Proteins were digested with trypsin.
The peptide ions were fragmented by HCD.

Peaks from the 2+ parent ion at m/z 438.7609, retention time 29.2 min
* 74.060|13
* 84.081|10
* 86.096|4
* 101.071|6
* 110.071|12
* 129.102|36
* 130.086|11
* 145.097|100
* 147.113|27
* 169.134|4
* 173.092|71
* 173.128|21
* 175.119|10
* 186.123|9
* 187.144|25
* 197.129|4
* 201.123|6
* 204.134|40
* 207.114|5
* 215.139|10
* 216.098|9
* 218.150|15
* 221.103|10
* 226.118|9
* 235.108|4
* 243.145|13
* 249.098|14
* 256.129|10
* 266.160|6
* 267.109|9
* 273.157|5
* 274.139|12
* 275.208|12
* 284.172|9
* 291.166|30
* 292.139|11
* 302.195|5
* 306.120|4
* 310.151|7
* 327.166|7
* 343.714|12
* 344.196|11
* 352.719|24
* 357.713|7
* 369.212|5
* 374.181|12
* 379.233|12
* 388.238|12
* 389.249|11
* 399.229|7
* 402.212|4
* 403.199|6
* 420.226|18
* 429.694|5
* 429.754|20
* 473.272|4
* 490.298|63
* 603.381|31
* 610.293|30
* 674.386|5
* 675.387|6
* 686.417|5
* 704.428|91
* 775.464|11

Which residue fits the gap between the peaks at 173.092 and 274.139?
The observed gap, 101.047, agrees with the residue mass of threonine (T), 101.048.

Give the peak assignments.
145.097 -> a2, 704.428 -> y6, 173.092 -> b2, 490.298 -> y4, 129.102 -> y1-H2O, 603.381 -> y5, 147.113 -> y1, 187.144 -> internal TI-CO, 352.719 -> y6^2, 429.754 -> precursor-H2O^2, 243.145 -> internal NK, 74.060 -> a1, 343.714 -> y6-H2O^2, 388.238 -> y7^2, 379.233 -> y7-H2O^2, 275.208 -> y2, 274.139 -> b3, 389.249 -> y3, 130.086 -> y1-NH3, 775.464 -> y7, 256.129 -> b3-H2O, 84.081 -> immonium K-NH3, 215.139 -> internal TI, 216.098 -> internal TN, 686.417 -> y6-H2O, 369.212 -> b4-H2O, 302.195 -> y5^2, 473.272 -> y4-NH3, 86.096 -> immonium L/I, 197.129 -> internal TI-H2O

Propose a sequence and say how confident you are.
TATITNKK
ID confidence: 0.99